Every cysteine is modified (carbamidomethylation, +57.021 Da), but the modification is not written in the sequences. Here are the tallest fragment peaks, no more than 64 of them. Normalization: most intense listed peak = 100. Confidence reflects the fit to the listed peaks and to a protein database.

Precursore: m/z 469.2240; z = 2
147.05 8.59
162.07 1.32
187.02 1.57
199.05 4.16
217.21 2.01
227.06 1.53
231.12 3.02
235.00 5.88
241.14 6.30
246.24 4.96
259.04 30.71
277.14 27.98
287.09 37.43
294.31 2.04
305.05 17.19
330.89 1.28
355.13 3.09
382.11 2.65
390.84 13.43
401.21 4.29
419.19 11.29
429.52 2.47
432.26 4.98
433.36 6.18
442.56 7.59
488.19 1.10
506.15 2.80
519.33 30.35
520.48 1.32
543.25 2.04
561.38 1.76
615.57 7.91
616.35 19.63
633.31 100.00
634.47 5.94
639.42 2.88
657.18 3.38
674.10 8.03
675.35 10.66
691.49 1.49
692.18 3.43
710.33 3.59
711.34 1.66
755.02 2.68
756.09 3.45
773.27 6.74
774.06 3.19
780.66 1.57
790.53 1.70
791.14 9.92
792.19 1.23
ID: [+42.0106]-DFNSWVK (confidence 0.75)
Observed mass: 936.433 Da
Assigned peaks:
147.05,y1
246.24,y2
277.14,a2
287.09,b2-H2O
305.05,b2
390.84,y6++
401.21,b3-H2O
419.19,b3
432.26,y3
488.19,b4-H2O
506.15,b4
519.33,y4
520.48,y4 M+1
616.35,y5-NH3
633.31,y5
634.47,y5 M+1
675.35,b5-NH3
692.18,b5
773.27,b6-H2O

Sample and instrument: This sample is of Bacillus subtilis subsp. subtilis str. 168 origin. Conditions of this sample: strain: 168; material: cells; medium: LB; extract: anti-FLAG affinity pull-down, in-gel tryptic digest. Proteins were cut into peptides with trypsin. Instrument for these spectra: Q Exactive Plus. Expect fragment mass errors of up to 0.5 m/z.